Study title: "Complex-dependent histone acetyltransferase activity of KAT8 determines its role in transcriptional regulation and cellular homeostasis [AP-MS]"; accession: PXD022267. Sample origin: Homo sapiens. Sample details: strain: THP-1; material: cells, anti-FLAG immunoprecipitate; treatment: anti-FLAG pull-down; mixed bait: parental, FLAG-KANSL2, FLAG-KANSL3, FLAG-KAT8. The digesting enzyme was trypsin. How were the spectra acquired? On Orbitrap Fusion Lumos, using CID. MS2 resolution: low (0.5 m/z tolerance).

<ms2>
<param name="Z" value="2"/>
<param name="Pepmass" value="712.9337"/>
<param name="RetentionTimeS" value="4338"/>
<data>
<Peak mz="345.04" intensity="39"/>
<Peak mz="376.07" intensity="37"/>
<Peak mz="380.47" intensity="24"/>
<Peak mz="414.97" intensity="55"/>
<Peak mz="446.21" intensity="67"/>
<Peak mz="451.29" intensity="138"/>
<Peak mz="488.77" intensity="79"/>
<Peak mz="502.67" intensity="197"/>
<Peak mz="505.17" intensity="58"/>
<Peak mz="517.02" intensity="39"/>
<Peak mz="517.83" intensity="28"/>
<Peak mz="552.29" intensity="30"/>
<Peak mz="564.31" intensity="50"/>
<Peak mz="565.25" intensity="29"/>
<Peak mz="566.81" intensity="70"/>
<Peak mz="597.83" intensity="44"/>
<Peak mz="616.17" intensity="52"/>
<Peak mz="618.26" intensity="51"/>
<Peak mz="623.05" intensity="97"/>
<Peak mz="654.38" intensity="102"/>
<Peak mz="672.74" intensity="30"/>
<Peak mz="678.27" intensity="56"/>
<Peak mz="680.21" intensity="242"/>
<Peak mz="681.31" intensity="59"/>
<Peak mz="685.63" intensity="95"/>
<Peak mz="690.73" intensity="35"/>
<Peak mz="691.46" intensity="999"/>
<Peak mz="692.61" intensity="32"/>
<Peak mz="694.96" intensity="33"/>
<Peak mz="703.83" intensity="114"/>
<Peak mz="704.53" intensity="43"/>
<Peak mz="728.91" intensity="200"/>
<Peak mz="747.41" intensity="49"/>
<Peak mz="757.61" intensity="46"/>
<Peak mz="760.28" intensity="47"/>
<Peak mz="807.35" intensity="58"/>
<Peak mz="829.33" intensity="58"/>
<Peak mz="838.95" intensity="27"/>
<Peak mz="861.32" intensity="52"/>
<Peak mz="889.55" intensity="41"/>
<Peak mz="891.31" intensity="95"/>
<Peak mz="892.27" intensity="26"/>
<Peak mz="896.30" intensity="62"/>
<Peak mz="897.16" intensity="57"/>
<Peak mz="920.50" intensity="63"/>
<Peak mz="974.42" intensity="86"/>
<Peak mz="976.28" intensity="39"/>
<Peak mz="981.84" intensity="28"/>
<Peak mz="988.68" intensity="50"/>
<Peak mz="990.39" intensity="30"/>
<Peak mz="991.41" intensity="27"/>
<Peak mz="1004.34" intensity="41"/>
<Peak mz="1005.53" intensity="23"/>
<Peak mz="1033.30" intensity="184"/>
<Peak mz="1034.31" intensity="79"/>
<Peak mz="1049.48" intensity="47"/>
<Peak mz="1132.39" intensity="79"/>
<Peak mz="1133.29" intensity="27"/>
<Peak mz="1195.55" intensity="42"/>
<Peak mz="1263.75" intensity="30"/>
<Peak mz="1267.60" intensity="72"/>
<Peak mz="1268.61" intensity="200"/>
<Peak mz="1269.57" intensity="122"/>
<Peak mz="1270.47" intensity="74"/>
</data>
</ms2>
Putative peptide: (+304.21)-AEIENIK(+304.21)
ID confidence: 0.90
Could also be: n/a
Monoisotopic mass: 1423.8532 Da
Order not shown by the fragments: none
Ion assignments: 376.07: b1 | 451.29: y1 | 505.17: b2 | 564.31: y2 | 618.26: b3 | 678.27: y3 | 703.83: prec-H2O^2 | 747.41: b4 | 807.35: y4 | 861.32: b5 | 920.50: y5 | 974.42: b6 | 1049.48: y6